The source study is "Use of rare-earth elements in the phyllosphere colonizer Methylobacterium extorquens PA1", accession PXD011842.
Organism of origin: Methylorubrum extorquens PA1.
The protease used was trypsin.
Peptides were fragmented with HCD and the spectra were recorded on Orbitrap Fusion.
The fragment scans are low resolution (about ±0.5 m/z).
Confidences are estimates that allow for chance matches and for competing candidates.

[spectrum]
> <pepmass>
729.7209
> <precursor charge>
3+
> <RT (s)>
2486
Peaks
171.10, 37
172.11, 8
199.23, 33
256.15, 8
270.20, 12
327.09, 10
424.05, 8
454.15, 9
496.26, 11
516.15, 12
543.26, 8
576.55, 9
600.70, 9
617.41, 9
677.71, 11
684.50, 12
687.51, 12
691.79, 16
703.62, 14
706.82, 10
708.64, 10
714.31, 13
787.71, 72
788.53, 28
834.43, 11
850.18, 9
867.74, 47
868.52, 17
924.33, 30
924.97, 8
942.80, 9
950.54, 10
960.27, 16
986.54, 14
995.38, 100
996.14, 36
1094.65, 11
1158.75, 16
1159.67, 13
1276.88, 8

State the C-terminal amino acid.
Lysine (K)

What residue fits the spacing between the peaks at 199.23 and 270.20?
The interval measures 70.97 and matches alanine (A), residue mass 71.04.

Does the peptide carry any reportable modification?
The answer is yes: carbamidomethylation on C6.

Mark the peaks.
171.10: a2, 199.23: b2, 270.20: b3, 454.15: b5, 677.71: b13^2, 687.51: y6, 703.62: y12^2, 787.71: y14^2, 834.43: y7, 867.74: y15^2, 924.33: y16^2, 950.54: b10-H2O or y17-H2O^2, 995.38: y18^2, 1276.88: y11

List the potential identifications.
- VVAALC[Carbamidomethyl]PAEGEQKFSPEKVK [99%]

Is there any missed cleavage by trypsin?
2, after K13 and K18.

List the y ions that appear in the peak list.
y6, y7, y11, y12, y14, y15, y16 and y18.